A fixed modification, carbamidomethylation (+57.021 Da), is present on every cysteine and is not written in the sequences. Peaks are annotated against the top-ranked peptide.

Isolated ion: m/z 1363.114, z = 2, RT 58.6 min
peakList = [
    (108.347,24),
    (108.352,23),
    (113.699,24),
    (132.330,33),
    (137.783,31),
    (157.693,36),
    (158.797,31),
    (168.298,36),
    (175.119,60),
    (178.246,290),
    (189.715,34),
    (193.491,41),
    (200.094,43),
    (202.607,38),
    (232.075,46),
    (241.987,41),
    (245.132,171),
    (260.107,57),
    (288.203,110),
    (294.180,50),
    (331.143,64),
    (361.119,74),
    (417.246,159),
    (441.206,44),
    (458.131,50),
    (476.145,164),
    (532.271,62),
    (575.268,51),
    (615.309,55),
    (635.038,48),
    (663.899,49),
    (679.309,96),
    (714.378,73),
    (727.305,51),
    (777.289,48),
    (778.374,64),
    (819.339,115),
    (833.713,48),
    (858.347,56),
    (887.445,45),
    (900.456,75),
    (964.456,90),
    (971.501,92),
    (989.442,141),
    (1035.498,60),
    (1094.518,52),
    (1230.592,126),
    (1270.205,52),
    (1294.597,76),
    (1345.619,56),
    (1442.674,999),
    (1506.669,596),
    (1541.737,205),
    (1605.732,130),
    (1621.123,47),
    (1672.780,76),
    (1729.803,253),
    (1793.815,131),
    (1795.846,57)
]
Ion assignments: 175.12 is y1, 288.20 is y2, 417.25 is y3, 532.27 is y4, 679.31 is y5, 778.37 is y6, 964.46 is y7, 1035.50 is y8, 1294.60 is y10, 1506.67 is y12, 1605.73 is y13, 1793.82 is y15, 245.13 is b2, 575.27 is b5, 819.34 is b7, 989.44 is b9, 615.31 is y5-CH4SO, 714.38 is y6-CH4SO, 900.46 is y7-CH4SO, 971.50 is y8-CH4SO, 1230.59 is y10-CH4SO, 1345.62 is y11-CH4SO, 1442.67 is y12-CH4SO, 1541.74 is y13-CH4SO, 1672.78 is y14-CH4SO, 1729.80 is y15-CH4SO, 331.14 is internal-VCA, 361.12 is internal-CAE, 476.15 is internal-CAED
Sequence: MLVCAEDLGMVPDCVAWVM[+15.9949]DELR (high, 99%)
Modified residues: oxidation on M19
Chemical formula: C115H185N29O37S5
Intensity explained: 74%
Cleavages seen: 16 of 22
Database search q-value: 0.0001
Neutral mass: 2724.213 Da

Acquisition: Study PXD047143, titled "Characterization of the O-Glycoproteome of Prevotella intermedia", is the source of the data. The biological source of the sample is Prevotella intermedia ATCC 25611 = DSM 20706. Sample details: strain: ATCC 25611. The protease here was trypsin. MS/MS acquired on Orbitrap Fusion Lumos.